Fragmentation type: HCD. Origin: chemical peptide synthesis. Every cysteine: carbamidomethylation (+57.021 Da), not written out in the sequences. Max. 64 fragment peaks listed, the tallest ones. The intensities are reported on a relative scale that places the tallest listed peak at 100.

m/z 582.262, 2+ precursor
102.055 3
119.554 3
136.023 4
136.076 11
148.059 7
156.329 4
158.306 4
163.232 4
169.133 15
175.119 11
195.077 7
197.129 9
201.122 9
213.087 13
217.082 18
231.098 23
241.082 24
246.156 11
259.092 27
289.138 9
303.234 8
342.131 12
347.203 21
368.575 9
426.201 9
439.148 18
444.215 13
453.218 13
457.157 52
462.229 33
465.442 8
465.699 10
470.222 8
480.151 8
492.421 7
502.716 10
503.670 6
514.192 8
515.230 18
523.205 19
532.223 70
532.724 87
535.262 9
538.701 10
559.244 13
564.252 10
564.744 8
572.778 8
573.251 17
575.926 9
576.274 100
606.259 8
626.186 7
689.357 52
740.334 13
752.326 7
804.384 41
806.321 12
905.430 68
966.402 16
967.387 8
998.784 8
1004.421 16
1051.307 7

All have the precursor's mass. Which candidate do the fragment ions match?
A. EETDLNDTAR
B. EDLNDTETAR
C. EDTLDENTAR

A

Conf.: high
Assignments:
102.055	a_1
175.119	y_1
217.082	int(TD)
231.098	a_2
241.082	b_2-H2O
246.156	y_2
259.092	b_2
342.131	b_3-H2O
347.203	y_3
444.215	y_4-H2O
453.218	y_8(2+)
457.157	b_4-H2O
462.229	y_4
559.244	y_5-NH3
573.251	precursor-H2O(2+)
576.274	y_5
689.357	y_6
804.384	y_7
905.430	y_8